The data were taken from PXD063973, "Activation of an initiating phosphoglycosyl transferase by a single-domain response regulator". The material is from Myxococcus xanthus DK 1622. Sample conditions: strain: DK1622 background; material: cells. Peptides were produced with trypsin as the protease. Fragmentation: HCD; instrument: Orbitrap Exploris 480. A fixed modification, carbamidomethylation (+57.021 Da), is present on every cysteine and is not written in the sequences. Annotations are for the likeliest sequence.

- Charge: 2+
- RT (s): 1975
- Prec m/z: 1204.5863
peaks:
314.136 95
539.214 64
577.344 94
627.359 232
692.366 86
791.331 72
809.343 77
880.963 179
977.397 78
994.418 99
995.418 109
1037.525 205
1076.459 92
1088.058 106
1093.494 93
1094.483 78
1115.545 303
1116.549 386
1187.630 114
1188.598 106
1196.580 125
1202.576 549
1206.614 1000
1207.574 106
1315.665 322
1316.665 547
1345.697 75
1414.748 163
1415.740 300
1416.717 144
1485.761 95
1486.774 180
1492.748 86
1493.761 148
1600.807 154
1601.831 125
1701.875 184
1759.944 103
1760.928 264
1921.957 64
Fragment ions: 577.344 = y_5 | 692.366 = y_6 | 1115.545 = y_9 | 1202.576 = y_10 | 1315.665 = y_11 | 1414.748 = y_12 | 1485.761 = y_13 | 809.343 = b_8 | 994.418 = b_10 | 1093.494 = b_11 | 791.331 = b_8-H2O | 977.397 = b_10-NH3 | 1076.459 = b_11-NH3 | 539.214 = internal PYYD | 995.418 = b_10 13C | 1116.549 = y_9 13C
Call: LDGSN[+0.9840]GYTNAVISPYYDSMLVK
Estimated probability: 0.55
Alternative assignments: LDGSNGYTN[+0.9840]AVISPYYDSMLVK (prob. 0.35)
Precursor neutral mass: 2407.158 Da